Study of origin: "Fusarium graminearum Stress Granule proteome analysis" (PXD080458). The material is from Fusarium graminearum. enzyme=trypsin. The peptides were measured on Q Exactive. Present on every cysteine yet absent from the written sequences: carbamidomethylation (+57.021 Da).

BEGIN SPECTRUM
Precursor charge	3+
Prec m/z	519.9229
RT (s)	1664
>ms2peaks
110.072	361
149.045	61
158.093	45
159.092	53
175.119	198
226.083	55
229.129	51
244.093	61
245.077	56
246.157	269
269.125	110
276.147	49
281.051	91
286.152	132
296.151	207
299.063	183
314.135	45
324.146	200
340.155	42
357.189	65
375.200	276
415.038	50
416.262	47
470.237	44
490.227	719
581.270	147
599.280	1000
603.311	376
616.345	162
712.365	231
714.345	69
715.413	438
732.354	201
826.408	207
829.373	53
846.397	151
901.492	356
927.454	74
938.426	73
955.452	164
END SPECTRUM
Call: ERPTDINELDEAR, 0.99
Elemental formula: C63H104N20O26
Monoisotopic mass: 1556.7431 Da
Error: +2.4 ppm
Explained intensity: 68%
Bonds covered: 9 of 12
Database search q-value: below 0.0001
Protein match: Casein kinase II subunit beta (FUG_LOCUS517, A0A2H3G8I3)
Organism: Gibberella zeae
Measured neutral mass: 1556.747 Da
Residues the ladder does not order: E1-R2, P3-D5
Peak labels:
158.09  y1-17
175.12  y1
226.08  internal NE-18
229.13  y2-17
244.09  internal NE
245.08  internal DE
246.16  y2
269.13  b2-17
286.15  b2
314.14  internal PTD
357.19  y3-18
375.20  y3
470.24  internal RPTD
490.23  y4
581.27  b5-18
599.28  b5
603.31  y5
712.37  b6
714.35  y6-18
732.35  y6
826.41  b7
829.37  y7-17
846.40  y7
927.45  a8
938.43  b8-17
955.45  b8